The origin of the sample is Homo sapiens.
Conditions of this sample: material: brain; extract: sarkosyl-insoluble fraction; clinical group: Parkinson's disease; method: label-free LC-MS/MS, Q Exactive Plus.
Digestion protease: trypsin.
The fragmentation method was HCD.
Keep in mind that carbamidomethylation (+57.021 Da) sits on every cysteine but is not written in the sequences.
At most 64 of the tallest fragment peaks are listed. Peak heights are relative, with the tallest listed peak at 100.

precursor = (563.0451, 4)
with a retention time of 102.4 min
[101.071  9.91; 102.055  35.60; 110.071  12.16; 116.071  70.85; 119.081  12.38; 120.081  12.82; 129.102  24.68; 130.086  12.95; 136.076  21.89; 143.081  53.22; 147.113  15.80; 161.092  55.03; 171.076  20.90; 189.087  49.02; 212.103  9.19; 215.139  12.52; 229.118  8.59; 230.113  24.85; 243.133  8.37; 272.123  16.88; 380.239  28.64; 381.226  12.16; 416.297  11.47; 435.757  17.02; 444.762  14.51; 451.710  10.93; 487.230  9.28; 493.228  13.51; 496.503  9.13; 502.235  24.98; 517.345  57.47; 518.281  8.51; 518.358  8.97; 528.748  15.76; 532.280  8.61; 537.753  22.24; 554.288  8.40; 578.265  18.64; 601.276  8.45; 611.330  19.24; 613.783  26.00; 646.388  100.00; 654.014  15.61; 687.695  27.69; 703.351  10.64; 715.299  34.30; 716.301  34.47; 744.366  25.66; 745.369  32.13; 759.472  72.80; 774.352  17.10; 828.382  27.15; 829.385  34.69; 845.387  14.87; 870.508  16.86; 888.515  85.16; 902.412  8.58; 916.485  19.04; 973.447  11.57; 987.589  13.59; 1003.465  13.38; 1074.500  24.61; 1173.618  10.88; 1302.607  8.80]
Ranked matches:
1. STTQANRMSVDAVEIETLRK [99%]
PTMs: none; Chemical formula: C92H161N29O34S; Monoisotopic mass: 2248.1481 Da; Precursor mass error: +1.4 ppm; Bond coverage: 10 of 19; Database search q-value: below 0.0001
Identified fragments: 147.113 y1, 416.297 y3, 517.345 y4, 646.388 y5, 759.472 y6, 380.239 y6++, 888.515 y7, 444.762 y7++, 987.589 y8, 916.485 y16++, 611.330 y16+++, 654.014 y17+++, 687.695 y18+++, 189.087 b2, 129.102 y1-H2O, 130.086 y1-NH3, 870.508 y7-H2O, 435.757 y7-H2O++, 171.076 b2-H2O, 272.123 b3-H2O, 161.092 a2, 212.103 internal TQ-H2O, 215.139 internal TL, 229.118 internal VE, 230.113 internal TQ, 243.133 internal EI, 101.071 immonium Q, 102.055 immonium E
Probable second peptide in the scan: DRVNDDLISEFPHK, charge 3, m/z 562.28; its peaks: 381.226 y3, 715.299 b6, 744.366 y6, 828.382 b7